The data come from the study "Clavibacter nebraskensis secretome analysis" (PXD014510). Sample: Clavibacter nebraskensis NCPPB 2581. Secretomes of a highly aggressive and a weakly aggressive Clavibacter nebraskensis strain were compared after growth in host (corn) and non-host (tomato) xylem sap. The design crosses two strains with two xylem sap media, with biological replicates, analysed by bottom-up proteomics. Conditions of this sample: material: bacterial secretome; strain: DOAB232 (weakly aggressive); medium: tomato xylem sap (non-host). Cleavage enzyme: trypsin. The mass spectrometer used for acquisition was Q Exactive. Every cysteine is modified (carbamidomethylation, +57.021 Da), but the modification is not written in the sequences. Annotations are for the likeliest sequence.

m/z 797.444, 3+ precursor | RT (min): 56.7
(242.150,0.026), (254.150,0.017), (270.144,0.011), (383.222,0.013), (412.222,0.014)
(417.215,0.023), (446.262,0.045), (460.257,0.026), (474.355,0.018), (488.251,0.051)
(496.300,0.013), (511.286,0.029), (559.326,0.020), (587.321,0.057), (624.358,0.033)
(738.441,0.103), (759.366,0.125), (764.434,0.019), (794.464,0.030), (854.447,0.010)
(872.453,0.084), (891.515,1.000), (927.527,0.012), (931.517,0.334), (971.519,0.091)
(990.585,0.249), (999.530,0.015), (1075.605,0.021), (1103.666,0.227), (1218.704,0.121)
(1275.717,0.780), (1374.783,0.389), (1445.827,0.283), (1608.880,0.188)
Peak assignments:
496.300,y4
624.358,y5 +Q
794.464,y7 +GL
891.515,y8 +P
446.262,y8++
990.585,y9 +V
1103.666,y10 +I
1218.704,y11 +D
1275.717,y12 +G
1374.783,y13 +V
1445.827,y14 +A
1608.880,y15 +Y
931.517,y18++ +PGV
242.150,b2 +LQ
412.222,b4-H2O
511.286,b5-H2O
764.434,b8-H2O
254.150,internal-VPG
417.215,internal-PGVY
488.251,internal-PGVYA
587.321,internal-PGVYAV
Plausible peptides:
1. LQTSVPGVYAVGDIVPGLQLAHR	high
Modifications: none
Theoretical neutral mass: 2389.3118 Da
Bonds covered: 13 of 22
Source protein: Dihydrolipoyl dehydrogenase (lpdB, A0AAI8ZII5)
Residues: 290-312
Organism: Clavibacter nebraskensis
Residues the ladder does not order: L1-Q2, T3-V5, P6-V8, G17-L18, L20-R23